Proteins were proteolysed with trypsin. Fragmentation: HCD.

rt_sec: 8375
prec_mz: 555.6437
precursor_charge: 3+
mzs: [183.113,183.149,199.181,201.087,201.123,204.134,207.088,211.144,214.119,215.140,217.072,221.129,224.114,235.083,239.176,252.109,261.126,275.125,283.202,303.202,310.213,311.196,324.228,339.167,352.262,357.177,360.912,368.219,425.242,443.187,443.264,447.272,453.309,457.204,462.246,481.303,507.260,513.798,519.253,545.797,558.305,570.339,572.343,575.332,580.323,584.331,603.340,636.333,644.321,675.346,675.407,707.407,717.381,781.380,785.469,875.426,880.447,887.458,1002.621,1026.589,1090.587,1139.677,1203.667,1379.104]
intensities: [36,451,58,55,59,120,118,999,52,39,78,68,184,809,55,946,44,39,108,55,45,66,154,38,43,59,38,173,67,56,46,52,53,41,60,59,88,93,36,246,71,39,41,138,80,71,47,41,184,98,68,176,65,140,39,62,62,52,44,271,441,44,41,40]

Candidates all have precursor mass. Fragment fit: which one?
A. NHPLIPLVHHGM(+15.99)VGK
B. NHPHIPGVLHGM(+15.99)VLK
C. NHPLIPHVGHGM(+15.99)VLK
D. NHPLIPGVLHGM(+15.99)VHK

Which one? A, NHPLIPLVHHGM(+15.99)VGK.

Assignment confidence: very likely, 90%
Ions assigned: 211.144 (internal PL); 252.109 (b(2)); 235.083 (b(2)-NH3); 183.149 (internal PL-CO); 1090.587 (y(10)); 1026.589 (y(10)-CH4SO); 545.797 (y(10)++); 224.114 (a(2)); 644.321 (y(6)); 707.407 (y(13)++); 324.228 (internal PLI); 781.380 (y(7)); 575.332 (b(5)); 204.134 (y(2)); 513.798 (y(10)-CH4SO++); 507.260 (y(5)); 580.323 (y(6)-CH4SO); 584.331 (internal PLVHH); 558.305 (b(5)-NH3); 675.407 (y(13)-CH4SO++); 717.381 (y(7)-CH4SO); 880.447 (y(8)); 462.246 (b(4)); 303.202 (y(3)); 447.272 (internal PLVH); 443.264 (y(5)-CH4SO); 310.213 (internal PLV); 1139.677 (y(11)-CH4SO); 1203.667 (y(11)); 275.125 (internal HH); 785.469 (b(7))